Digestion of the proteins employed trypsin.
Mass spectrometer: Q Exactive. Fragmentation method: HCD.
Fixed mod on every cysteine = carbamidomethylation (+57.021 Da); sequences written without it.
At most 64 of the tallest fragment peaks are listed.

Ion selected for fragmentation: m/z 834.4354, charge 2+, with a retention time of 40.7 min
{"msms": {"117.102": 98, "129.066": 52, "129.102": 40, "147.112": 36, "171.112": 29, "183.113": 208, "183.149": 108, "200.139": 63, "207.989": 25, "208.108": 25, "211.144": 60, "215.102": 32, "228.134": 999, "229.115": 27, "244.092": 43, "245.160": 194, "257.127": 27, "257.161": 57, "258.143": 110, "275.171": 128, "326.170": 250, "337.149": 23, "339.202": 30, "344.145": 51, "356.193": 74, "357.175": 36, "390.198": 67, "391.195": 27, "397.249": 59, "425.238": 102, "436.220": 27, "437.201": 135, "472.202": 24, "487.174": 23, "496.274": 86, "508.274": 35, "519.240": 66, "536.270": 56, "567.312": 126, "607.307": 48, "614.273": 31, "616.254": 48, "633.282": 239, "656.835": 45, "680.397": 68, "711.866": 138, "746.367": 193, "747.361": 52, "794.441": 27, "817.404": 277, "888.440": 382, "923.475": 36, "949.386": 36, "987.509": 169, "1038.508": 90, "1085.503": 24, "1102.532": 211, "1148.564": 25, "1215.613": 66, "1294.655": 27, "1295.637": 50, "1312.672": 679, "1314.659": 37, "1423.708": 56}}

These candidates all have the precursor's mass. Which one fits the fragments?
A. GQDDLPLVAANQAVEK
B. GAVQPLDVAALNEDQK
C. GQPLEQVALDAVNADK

B fits best. Matched b and y ions: 1 for A, 16 for B and 2 for C.

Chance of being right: 0.99
Matched peaks: y_1 at 147.112; y_2 at 275.171; y_3 at 390.198; y_4 at 519.240; y_5 at 633.282; y_6 at 746.367; y_7 at 817.404; y_8 at 888.440; y_9 at 987.509; y_10 at 1102.532; y_11 at 1215.613; y_12 at 1312.672; y_12²⁺ at 656.835; b_2 at 129.066; b_3 at 228.134; b_4 at 356.193; y_1-H2O at 129.102; y_2-H2O at 257.161; y_2-NH3 at 258.143; y_5-NH3 at 616.254; y_10-NH3 at 1085.503; y_12-H2O at 1294.655; y_12-NH3 at 1295.637; y_13-NH3 at 1423.708; y_13-H2O²⁺ at 711.866; b_5-NH3 at 436.220; a_3 at 200.139; AV internal at 171.112; PL-CO internal at 183.149; PL internal at 211.144; DV internal at 215.102; NE internal at 244.092; PLD internal at 326.170; QPL internal at 339.202; LNE internal at 357.175; PLDV internal at 425.238; LNED internal at 472.202; NEDQ internal at 487.174; PLDVA internal at 496.274; PLDVAA internal at 567.312